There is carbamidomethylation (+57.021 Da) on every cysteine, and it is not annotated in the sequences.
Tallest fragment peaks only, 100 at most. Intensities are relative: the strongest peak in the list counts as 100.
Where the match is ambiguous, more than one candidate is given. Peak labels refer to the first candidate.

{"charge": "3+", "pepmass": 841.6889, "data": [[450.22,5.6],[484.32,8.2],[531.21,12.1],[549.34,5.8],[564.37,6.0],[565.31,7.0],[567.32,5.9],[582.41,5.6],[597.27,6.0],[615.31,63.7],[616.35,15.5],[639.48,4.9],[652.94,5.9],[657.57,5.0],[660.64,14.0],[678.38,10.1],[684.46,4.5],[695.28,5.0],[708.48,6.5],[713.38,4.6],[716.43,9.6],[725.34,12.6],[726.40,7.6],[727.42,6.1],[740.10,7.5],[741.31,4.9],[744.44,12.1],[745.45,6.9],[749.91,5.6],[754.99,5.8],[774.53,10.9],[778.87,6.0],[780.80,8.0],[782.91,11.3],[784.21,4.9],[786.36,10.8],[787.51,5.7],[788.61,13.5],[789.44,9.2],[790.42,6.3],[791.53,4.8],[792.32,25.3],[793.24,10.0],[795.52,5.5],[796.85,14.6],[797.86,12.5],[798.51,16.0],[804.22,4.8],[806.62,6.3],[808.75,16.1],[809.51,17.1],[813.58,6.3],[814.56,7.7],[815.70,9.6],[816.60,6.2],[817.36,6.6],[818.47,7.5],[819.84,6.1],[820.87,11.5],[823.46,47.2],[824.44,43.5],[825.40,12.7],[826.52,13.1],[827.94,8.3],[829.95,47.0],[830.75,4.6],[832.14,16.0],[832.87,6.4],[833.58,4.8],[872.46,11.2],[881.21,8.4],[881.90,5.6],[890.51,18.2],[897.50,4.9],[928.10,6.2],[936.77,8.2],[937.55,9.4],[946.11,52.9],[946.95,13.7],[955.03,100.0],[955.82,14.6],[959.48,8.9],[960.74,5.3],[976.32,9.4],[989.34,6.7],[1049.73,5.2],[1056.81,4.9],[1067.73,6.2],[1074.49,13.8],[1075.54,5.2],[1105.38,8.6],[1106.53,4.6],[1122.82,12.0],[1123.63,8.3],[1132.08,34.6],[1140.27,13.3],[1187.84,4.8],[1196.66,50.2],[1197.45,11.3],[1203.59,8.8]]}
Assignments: b17^2 = 955.03, y5 = 615.31, b17-H2O^2 = 946.11, b21^2 = 1196.66, y14-H2O^2 = 829.95, b20^2 = 1132.08, b16^2 = 890.51, y5 isotope = 616.35, b12^2 = 660.64, y9 = 1074.49, y20^2 = 1140.27, b15^2 = 826.52, b13^2 = 725.34, y6 = 744.44, b14^2 = 782.91, y7 = 872.46, b13-H2O^2 = 716.43, b9 = 976.32, y8 = 959.48, y10 = 1203.59, b10 = 1105.38, y6 isotope = 745.45, y9 isotope = 1075.54, b10 isotope = 1106.53
Best candidate: DESSKDQGEENTEDSQEPKEEL (near certain, 99%)
PTMs: none
Explained intensity: 44%
Cleavages seen: 11 of 21
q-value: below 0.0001
Order not shown by the fragments: D1-E2, S3-E9, N11-T12, P18-E20

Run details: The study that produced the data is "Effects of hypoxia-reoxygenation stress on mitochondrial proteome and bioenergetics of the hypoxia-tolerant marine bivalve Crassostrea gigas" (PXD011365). The sample analysed here came from Magallana gigas. Conditions of this sample: material: gill mitochondria; extract: phosphoprotein-enriched mitochondrial proteins. Peptides were produced with trypsin as the protease. Expect fragment mass errors of up to 0.5 m/z.